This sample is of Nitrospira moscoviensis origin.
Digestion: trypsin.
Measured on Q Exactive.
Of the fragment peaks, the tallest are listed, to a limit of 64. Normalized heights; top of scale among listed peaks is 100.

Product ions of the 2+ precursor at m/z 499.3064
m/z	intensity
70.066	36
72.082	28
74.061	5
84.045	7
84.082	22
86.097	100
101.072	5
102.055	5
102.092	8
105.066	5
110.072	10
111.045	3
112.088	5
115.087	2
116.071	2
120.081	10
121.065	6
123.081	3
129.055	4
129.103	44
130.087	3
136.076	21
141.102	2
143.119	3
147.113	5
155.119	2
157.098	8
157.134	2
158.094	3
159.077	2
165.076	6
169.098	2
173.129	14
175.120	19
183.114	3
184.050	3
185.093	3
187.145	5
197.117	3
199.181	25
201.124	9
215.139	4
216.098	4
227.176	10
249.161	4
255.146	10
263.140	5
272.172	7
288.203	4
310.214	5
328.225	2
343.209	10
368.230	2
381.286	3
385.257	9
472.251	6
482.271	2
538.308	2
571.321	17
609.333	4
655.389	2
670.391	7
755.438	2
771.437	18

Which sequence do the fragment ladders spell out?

For precursor m/z 499.3064 and charge 2+: neutral mass 996.598 Da.

y ladder, read from the C-terminal end, beginning with water plus a proton (19.018):
y1 175.120: +156.102 = R
y2 272.172: +97.052 = P
y3 343.209: +71.037 = A
y4 472.251: +129.042 = E
y5 571.321: +99.070 = V
y6 670.391: +99.070 = V
y7 771.437: +101.046 = T
Delta (MH+ - last y): 226.17 = maybe L/I + L/I

b-ion ladder, read starting at the N-terminus, from a single proton (1.007):
b2 227.176: +226.169 = maybe L/I + L/I
b3 328.225: +101.049 = T

Combined: [226.169]TVVEAPR. These steps give only the mass of each gap.

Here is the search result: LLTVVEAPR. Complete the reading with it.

226.169: LL, 226.168 by calculation
Its calculated mass is 996.597 Da, and the precursor gives 996.598.

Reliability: confident
Assigned peaks:
70.066: P immonium
72.082: V immonium
74.061: T immonium
84.045: E-18 immonium
86.097: L/I immonium
102.055: E immonium
112.088: R-17 immonium
141.102: int AP-28
158.094: y1-17
169.098: int AP
173.129: int TV-28
175.120: y1
183.114: int TV-18
187.145: int LT-28
199.181: a2
201.124: int TV
215.139: int LT
227.176: b2
255.146: y2-17
272.172: y2
310.214: b3-18
328.225: b3
343.209: y3
472.251: y4
571.321: y5
670.391: y6
771.437: y7